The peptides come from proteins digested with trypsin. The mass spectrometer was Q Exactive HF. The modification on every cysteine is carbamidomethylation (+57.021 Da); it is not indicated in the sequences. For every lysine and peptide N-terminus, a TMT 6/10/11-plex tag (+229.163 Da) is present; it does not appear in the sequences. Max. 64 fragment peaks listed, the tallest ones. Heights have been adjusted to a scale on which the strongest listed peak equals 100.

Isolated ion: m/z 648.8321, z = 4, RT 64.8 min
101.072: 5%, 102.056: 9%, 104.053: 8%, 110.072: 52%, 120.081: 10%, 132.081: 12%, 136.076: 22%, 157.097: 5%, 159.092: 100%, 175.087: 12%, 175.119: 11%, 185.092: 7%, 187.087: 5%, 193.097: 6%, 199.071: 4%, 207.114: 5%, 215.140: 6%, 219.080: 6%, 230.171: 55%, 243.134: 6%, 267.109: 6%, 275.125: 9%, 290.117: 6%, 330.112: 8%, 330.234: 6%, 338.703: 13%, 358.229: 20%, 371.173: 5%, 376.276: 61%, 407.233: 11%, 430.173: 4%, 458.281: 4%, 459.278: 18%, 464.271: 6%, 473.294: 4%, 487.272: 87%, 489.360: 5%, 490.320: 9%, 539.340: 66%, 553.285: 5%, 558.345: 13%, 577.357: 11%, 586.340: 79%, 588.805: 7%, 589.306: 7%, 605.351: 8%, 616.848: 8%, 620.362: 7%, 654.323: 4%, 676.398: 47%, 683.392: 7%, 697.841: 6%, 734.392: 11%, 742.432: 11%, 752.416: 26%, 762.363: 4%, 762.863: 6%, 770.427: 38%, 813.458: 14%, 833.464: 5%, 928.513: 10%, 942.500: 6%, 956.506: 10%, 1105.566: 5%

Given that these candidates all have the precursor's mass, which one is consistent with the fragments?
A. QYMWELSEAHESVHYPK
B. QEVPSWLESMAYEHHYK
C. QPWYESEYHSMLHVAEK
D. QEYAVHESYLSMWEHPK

B, i.e. QEVPSWLESMAYEHHYK. Matched b and y ions: 2 for A, 19 for B, 2 for C and 3 for D.

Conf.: 99%
Fragment annotation: y1 376.276 | y2 539.340 | y3 676.398 | y3^2 338.703 | y4 813.458 | y4^2 407.233 | y5 942.500 | y6 1105.566 | y6^2 553.285 | y7^2 588.805 | y8^2 654.323 | y9^2 697.841 | y10^2 762.363 | b1 358.229 | b2 487.272 | b3 586.340 | b4 683.392 | b5 770.427 | b6 956.506 | b5-H2O 752.416 | a1 330.234 | a2 459.278 | a3 558.345 | a5 742.432 | a6 928.513 | PS-CO internal 157.097 | PS internal 185.092 | LE-CO internal 215.140 | SM internal 219.080 | LE internal 243.134 | EH internal 267.109 | HH internal 275.125 | SMA internal 290.117 | PSW internal 371.173 | YEH internal 430.173 | imm(Q) 101.072 | imm(E) 102.056 | imm(M) 104.053 | imm(H) 110.072 | imm(Y) 136.076 | imm(W) 159.092 | tag ion 230.171 | y7^2+i 589.306 | y10^2+i 762.863